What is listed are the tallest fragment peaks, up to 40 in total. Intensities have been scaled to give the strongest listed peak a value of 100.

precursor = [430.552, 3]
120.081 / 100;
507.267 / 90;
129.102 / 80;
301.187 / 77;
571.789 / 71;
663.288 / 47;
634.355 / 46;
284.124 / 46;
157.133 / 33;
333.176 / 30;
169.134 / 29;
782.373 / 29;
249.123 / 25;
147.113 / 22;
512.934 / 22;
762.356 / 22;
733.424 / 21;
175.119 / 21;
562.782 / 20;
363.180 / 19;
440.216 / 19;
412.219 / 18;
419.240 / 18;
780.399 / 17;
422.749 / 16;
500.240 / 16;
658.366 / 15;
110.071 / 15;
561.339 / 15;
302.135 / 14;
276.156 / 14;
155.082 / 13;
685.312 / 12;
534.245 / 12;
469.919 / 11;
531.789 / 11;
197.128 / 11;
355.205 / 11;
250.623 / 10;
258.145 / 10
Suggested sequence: FEAERHTPFR (probable, 90%)
Formula: C58H84N18O16
Calculated mass: 1288.6313 Da
Intensity explained: 32%
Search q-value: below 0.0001
Source protein: Signal peptidase I (Amuc_1465, B2UL14)
Protein positions: 233-242
Organism: Akkermansia muciniphila
Precursor neutral mass: 1288.634 Da
Order not shown by the fragments: A3-T7, P8-F9
Fragment ions: imm(H) 110.071 | imm(F) 120.081 | y1+ 175.119 | a2+ 249.123 | y3+ 419.240 | y8++ 507.267 | y9-H2O++ 562.782 | y9++ 571.789
Probably mixed in: KVYGIPGK, charge 2, m/z 431.26; its peaks: y1+ 147.113 | y3+ 301.187 | b5+ 561.339 | y6+ 634.355 | y7+ 733.424

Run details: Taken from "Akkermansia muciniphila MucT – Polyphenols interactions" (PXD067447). The specimen is from Akkermansia muciniphila ATCC BAA-835. Experimental condition: strain: MucT (ATCC BAA-835); material: cells; medium: basal medium; treatment: vehicle control; time: 21 h. The protease here was trypsin. Tandem mass spectra were obtained on Orbitrap Exploris 480 by means of HCD fragmentation.